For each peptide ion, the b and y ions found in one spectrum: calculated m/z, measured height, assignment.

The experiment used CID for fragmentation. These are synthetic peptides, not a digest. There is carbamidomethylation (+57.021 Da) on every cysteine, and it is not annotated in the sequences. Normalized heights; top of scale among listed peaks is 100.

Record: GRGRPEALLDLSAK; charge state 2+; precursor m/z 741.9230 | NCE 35
214.130 1 b2
218.150 1 y2
271.151 1 b3
305.182 2 y3
362.696 1 b7^2
380.234 1 y7^2
415.753 1 y8^2
418.266 18 y4
419.238 4 b8^2
427.252 3 b4
475.780 2 b9^2
480.274 1 y9^2
524.305 6 b5
533.293 100 y5
533.294 100 b10^2
589.836 5 b11^2
606.851 3 y11^2
633.352 4 b12^2
635.362 1 y12^2
646.377 3 y6
653.348 6 b6
668.870 15 b13^2
713.412 7 y13^2
724.385 22 b7
759.461 1 y7
830.498 7 y8
837.469 1 b8
950.553 2 b9
959.541 1 y9
1056.594 7 y10
1065.580 19 b10
1178.664 1 b11
1212.695 1 y11
1265.696 1 b12
1269.716 3 y12
1336.733 1 b13

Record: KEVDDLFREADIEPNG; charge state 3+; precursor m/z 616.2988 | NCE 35
179.110 1 b3^2
190.082 1 y2
258.145 1 b2
287.135 13 y3
294.137 1 b5^2
357.213 1 b3
416.178 4 y4
424.213 1 b7^2
472.240 1 b4
502.264 2 b8^2
529.262 6 y5
566.785 1 b9^2
574.273 1 y10^2
587.267 1 b5
602.304 4 b10^2
644.289 3 y6
659.817 4 b11^2
688.328 1 y12^2
700.351 1 b6
715.326 1 y7
716.359 24 b12^2
780.881 100 b13^2
795.376 1 y14^2
829.407 2 b14^2
844.368 1 y8
847.420 1 b7
859.897 1 y15^2
886.429 1 b15^2
1000.469 1 y9
1003.521 1 b8
1132.563 1 b9
1147.538 1 y10
1203.600 1 b10
1490.676 1 y13
1560.754 1 b13

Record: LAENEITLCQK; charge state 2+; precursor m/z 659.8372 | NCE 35
185.128 1 b2
275.171 5 y2
314.171 5 b3
325.171 1 y5^2
428.214 6 b4
435.202 67 y3
446.234 1 y7^2
503.255 1 y8^2
548.286 43 y4
557.257 24 b5
567.777 28 y9^2
603.295 7 y10^2
649.334 100 y5
670.341 11 b6
762.418 61 y6
771.388 13 b7
884.472 20 b8
891.460 17 y7
1005.503 27 y8
1044.503 6 b9
1134.546 15 y9
1172.562 7 b10
1205.583 2 y10

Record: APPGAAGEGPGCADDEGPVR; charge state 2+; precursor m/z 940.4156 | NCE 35
266.150 1 b3
323.171 6 b4
371.240 3 y3
394.208 12 b5
428.262 30 y4
465.246 16 b6
522.267 6 b7
557.304 73 y5
615.264 3 y12^2
651.310 33 b8
672.331 62 y6
708.296 26 y14^2
708.331 26 b9
743.815 4 y15^2
779.334 1 y16^2
787.358 11 y7
805.384 2 b10
807.844 4 y17^2
856.371 100 y18^2
858.395 12 y8
862.405 2 b11
904.897 42 y19^2
1018.426 6 y9
1022.436 8 b12
1075.447 9 y10
1093.473 8 b13
1172.500 36 y11
1208.500 48 b14
1229.521 66 y12
1323.527 51 b15
1358.564 13 y13
1415.586 36 y14
1452.570 11 b16
1486.623 20 y15
1509.591 1 b17
1557.660 5 y16
1606.644 1 b18
1614.681 8 y17
1705.712 5 b19
1711.734 29 y18

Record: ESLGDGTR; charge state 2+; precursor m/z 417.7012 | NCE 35
175.119 32 y1
217.082 15 b2
253.122 3 y5^2
276.167 12 y2
309.664 49 y6^2
330.166 7 b3
333.188 95 y3
353.180 10 y7^2
387.187 25 b4
448.215 31 y4
502.214 8 b5
505.237 100 y5
559.236 9 b6
618.321 18 y6
660.284 9 b7
705.353 5 y7

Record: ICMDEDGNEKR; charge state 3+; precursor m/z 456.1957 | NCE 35
152.111 1 y2^2
175.119 2 y1
216.632 1 y3^2
274.122 18 b2
302.164 16 y5^2
303.214 4 y2
359.678 9 y6^2
405.162 2 b3
424.199 10 y7^2
432.257 1 y3
481.712 16 y8^2
520.189 3 b4
546.299 2 y4
547.233 100 y9^2
596.734 1 b10^2
603.321 3 y5
627.248 88 y10^2
649.232 1 b5
718.348 1 y6
764.259 4 b6
821.280 1 b7
847.390 1 y7
935.323 1 b8
962.417 1 y8
1064.366 1 b9

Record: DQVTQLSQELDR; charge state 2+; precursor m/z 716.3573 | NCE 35
244.093 28 b2
290.146 16 y2
343.161 23 b3
374.185 1 y6^2
403.230 14 y3
430.727 1 y7^2
444.209 15 b4
494.757 1 y8^2
532.273 36 y4
545.280 2 y9^2
572.267 12 b5
658.844 3 y11^2
660.331 26 y5
685.352 60 b6
747.363 100 y6
772.384 15 b7
860.447 57 y7
900.442 15 b8
988.506 37 y8
1029.485 13 b9
1089.553 78 y9
1142.569 19 b10
1188.622 26 y10
1257.596 7 b11
1316.680 1 y11

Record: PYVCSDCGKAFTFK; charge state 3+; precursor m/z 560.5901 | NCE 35
198.118 1 y3^2
261.123 19 b2
271.652 2 y4^2
294.181 4 y2
307.171 2 y5^2
360.192 8 b3
371.218 3 y6^2
395.229 5 y3
399.729 3 y7^2
479.744 20 y8^2
520.222 8 b4
534.218 13 b9^2
537.258 13 y9^2
542.297 53 y4
569.736 2 b10^2
580.774 9 y10^2
607.254 3 b5
613.334 7 y5
643.271 2 b11^2
660.789 38 y11^2
693.794 6 b12^2
710.323 100 y12^2
722.281 12 b6
741.429 7 y6
767.329 4 b13^2
791.855 22 y13^2
798.451 5 y7
882.312 1 b7
939.333 1 b8
958.482 3 y8
1067.428 1 b9
1073.508 1 y9
1160.541 1 y10
1320.571 1 y11

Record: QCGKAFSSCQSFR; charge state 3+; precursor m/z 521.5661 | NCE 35
175.119 4 y1
205.113 1 y3^2
237.610 1 b4^2
269.143 3 y4^2
273.129 1 b5^2
289.096 4 b2
322.187 5 y2
346.118 2 b3
346.663 1 b6^2
349.158 14 y5^2
390.179 4 b7^2
392.674 16 y6^2
409.219 30 y3
433.695 8 b8^2
436.190 18 y7^2
474.213 5 b4
509.724 100 y8^2
513.710 8 b9^2
537.278 34 y4
545.243 6 y9^2
545.250 6 b5
609.290 2 y10^2
637.801 35 y11^2
692.318 1 b6
694.790 3 b12^2
697.309 17 y5
717.816 6 y12^2
779.350 1 b7
784.341 11 y6
866.383 1 b8
871.373 8 y7
1018.441 1 y8
1026.413 1 b9
1089.478 1 y9

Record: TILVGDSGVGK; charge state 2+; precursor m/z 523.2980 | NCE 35
204.134 4 y2
215.139 28 b2
303.203 1 y3
310.156 1 y7^2
328.223 24 b3
359.690 1 y8^2
360.224 1 y4
416.232 23 y9^2
427.292 31 b4
447.256 2 y5
472.774 1 y10^2
484.313 4 b5
562.283 6 y6
599.340 2 b6
619.305 57 y7
686.372 1 b7
718.373 36 y8
743.393 1 b8
831.457 100 y9
842.462 8 b9
899.483 1 b10
944.541 1 y10

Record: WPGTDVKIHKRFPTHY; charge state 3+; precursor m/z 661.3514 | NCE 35
259.124 1 y4^2
284.139 4 b2
319.140 6 y2
341.161 2 b3
410.709 2 y6^2
420.188 3 y3
442.208 2 b4
449.245 1 b8^2
474.756 6 y7^2
517.241 7 y4
517.775 7 b9^2
543.286 7 y8^2
557.235 8 b5
581.822 5 b10^2
599.828 98 y9^2
656.304 1 b6
664.309 2 y5
713.409 27 y11^2
733.407 5 b12^2
770.923 7 y12^2
781.933 3 b13^2
784.399 2 b7
820.410 6 y6
821.447 20 y13^2
832.457 4 b14^2
849.957 78 y14^2
897.483 5 b8
898.484 100 y15^2
900.986 10 b15^2
948.505 6 y7
1034.542 2 b9
1085.564 1 y8
1198.648 1 y9
1326.743 1 y10
1425.811 1 y11